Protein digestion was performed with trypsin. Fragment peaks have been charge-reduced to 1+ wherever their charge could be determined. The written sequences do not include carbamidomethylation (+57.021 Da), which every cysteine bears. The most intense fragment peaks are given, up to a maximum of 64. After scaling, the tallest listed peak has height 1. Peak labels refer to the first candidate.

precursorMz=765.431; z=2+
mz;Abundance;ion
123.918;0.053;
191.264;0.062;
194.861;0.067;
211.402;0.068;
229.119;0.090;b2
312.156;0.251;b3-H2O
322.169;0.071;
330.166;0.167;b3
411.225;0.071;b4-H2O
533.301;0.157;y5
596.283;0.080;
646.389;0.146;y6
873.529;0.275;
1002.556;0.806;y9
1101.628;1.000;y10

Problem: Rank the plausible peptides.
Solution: IDTVVENIIASLSR, 0.99